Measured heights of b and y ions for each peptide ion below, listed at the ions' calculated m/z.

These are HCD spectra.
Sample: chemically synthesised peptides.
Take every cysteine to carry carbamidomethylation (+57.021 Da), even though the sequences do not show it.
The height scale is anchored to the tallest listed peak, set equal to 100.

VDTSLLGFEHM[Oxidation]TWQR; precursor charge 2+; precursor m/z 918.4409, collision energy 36
175.119: I = 57.8 <y1>
215.103: I = 100.0 <b2>
303.178: I = 14.4 <y2>
316.150: I = 40.3 <b3>
403.182: I = 27.5 <b4>
489.257: I = 38.5 <y3>
516.266: I = 14.1 <b5>
590.305: I = 53.9 <y4>
660.811: I = 13.3 <y10++>
737.340: I = 15.6 <y5>
811.393: I = 47.4 <y13++>
874.399: I = 22.8 <y6>
1003.441: I = 16.3 <y7>
1099.542: I = 11.8 <b10>
1150.510: I = 16.9 <y8>
1207.531: I = 41.0 <y9>
1320.615: I = 19.2 <y10>

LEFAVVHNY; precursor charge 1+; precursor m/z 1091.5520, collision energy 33
182.081: I = 1.5 <y1>
243.134: I = 17.8 <b2>
296.124: I = 13.7 <y2>
390.202: I = 27.8 <b3>
433.183: I = 100.0 <y3>
461.239: I = 43.6 <b4>
532.251: I = 22.5 <y4>
560.308: I = 41.9 <b5>
631.320: I = 5.1 <y5>
659.376: I = 14.1 <b6>
702.357: I = 4.6 <y6>
796.435: I = 24.0 <b7>
849.425: I = 6.3 <y7>
910.478: I = 12.6 <b8>
978.468: I = 1.0 <y8>

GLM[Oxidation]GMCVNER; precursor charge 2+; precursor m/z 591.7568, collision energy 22
171.113: I = 8.6 <b2>
175.119: I = 3.3 <y1>
304.162: I = 4.2 <y2>
318.148: I = 9.4 <b3>
375.170: I = 3.9 <b4>
418.204: I = 12.7 <y3>
506.210: I = 8.7 <b5>
506.704: I = 100.0 <y8++>
517.273: I = 6.5 <y4>
563.246: I = 5.7 <y9++>
666.241: I = 2.6 <b6>
677.304: I = 25.0 <y5>
765.309: I = 4.5 <b7>
808.344: I = 7.0 <y6>
865.365: I = 41.9 <y7>
879.352: I = 1.1 <b8>
1008.395: I = 1.8 <b9>
1012.401: I = 11.9 <y8>

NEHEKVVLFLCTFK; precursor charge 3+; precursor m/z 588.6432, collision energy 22
244.093: I = 10.4 <b2>
294.181: I = 4.2 <y2>
334.675: I = 3.6 <y5++>
369.182: I = 19.4 <b6++>
381.152: I = 7.0 <b3>
395.229: I = 6.4 <y3>
408.210: I = 16.5 <y6++>
418.717: I = 78.1 <b7++>
464.752: I = 21.2 <y7++>
475.259: I = 95.7 <b8++>
510.194: I = 6.8 <b4>
514.286: I = 11.4 <y8++>
548.793: I = 38.9 <b9++>
555.260: I = 33.0 <y4>
563.820: I = 2.2 <y9++>
605.335: I = 16.7 <b10++>
638.289: I = 12.6 <b5>
668.344: I = 58.0 <y5>
685.350: I = 5.9 <b11++>
692.389: I = 10.3 <y11++>
735.874: I = 5.6 <b12++>
760.918: I = 37.5 <y12++>
809.408: I = 2.9 <b13++>
815.412: I = 100.0 <y6>
825.440: I = 2.9 <y13++>
836.426: I = 20.4 <b7>
928.496: I = 62.0 <y7>
949.510: I = 9.4 <b8>
1027.564: I = 9.7 <y8>
1126.633: I = 2.6 <y9>

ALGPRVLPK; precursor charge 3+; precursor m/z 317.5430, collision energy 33
147.113: I = 52.6 <y1>
185.128: I = 13.3 <b2>
242.150: I = 1.1 <b3>
244.166: I = 100.0 <y2>
354.232: I = 1.3 <b7++>
355.240: I = 6.0 <y6++>
357.250: I = 3.2 <y3>
383.750: I = 27.0 <y7++>
440.292: I = 3.6 <y8++>
456.318: I = 1.1 <y4>
594.372: I = 1.4 <b6>
612.419: I = 2.0 <y5>
709.472: I = 3.8 <y6>
766.493: I = 8.8 <y7>

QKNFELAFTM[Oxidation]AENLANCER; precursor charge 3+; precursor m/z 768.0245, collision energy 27
175.119: I = 16.7 <y1>
257.161: I = 3.4 <b2>
304.162: I = 4.9 <y2>
371.204: I = 2.7 <b3>
380.703: I = 1.9 <b6++>
381.682: I = 3.4 <y6++>
416.222: I = 3.7 <b7++>
464.192: I = 15.8 <y3>
489.756: I = 3.9 <b8++>
518.272: I = 3.4 <b4>
578.235: I = 49.0 <y4>
612.261: I = 9.3 <y10++>
613.797: I = 8.1 <b10++>
649.272: I = 100.0 <y5>
662.785: I = 11.2 <y11++>
713.837: I = 4.6 <b12++>
760.399: I = 7.6 <b6>
762.356: I = 58.3 <y6>
770.859: I = 12.2 <b13++>
771.837: I = 7.3 <y13++>
827.401: I = 9.1 <b14++>
831.436: I = 16.2 <b7>
862.919: I = 3.2 <b15++>
876.399: I = 60.5 <y7>
919.941: I = 2.1 <b16++>
978.504: I = 10.2 <b8>
1005.442: I = 35.6 <y8>
1076.479: I = 35.5 <y9>
1079.552: I = 11.6 <b9>
1223.514: I = 12.2 <y10>
1324.562: I = 6.7 <y11>
1426.667: I = 2.2 <b12>